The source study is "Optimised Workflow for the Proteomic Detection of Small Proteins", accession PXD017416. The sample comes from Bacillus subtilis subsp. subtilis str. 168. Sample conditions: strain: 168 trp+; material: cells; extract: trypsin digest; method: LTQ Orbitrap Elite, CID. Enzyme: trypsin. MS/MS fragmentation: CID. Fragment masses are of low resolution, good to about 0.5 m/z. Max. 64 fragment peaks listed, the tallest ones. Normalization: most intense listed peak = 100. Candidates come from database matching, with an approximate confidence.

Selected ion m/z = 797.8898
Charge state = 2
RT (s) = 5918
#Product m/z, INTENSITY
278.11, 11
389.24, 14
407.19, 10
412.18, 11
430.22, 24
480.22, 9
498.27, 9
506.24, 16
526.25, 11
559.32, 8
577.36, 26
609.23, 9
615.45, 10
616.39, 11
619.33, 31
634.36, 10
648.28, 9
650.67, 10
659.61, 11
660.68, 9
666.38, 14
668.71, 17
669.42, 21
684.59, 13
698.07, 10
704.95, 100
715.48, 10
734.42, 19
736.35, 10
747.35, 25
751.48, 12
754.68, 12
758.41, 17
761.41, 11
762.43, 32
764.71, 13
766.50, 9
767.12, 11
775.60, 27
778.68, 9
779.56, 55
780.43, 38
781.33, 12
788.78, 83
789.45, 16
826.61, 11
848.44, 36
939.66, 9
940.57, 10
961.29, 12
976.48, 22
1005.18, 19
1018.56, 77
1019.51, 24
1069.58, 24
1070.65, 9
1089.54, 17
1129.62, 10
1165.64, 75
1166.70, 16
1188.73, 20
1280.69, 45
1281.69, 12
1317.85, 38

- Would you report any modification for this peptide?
  No, none.

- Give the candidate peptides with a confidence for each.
  1. ADKDFGLNDIVEMK	secure, 99%

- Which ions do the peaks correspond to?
  278.11 -> y2 | 389.24 -> y3-H2O | 407.19 -> y3 | 412.18 -> b4-H2O | 430.22 -> b4 | 506.24 -> y4 | 559.32 -> b5-H2O | 577.36 -> b5 | 616.39 -> b6-H2O | 619.33 -> y5 | 634.36 -> b6 | 704.95 -> y12++ | 734.42 -> y6 | 747.35 -> b7 | 762.43 -> y13++ | 788.78 -> precursor-H2O++ | 848.44 -> y7 | 976.48 -> b9 | 1018.56 -> y9 | 1019.51 -> y9 isotope | 1089.54 -> b10 | 1165.64 -> y10 | 1166.70 -> y10 isotope | 1188.73 -> b11 | 1280.69 -> y11 | 1281.69 -> y11 isotope | 1317.85 -> b12

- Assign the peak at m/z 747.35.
  mz=747.35; ion=b7; description=the first 7 residues (ADKDFGL), charge 1+

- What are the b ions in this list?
  b4, b5, b6, b7, b9, b10, b11 and b12.

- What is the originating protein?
  Uncharacterized protein YyzM (yyzM, C0H3V8), residues 2 to 15.

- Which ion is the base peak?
  The ion at m/z 704.95 is y12++, corresponding to the last 12 residues (KDFGLNDIVEMK), charge 2+.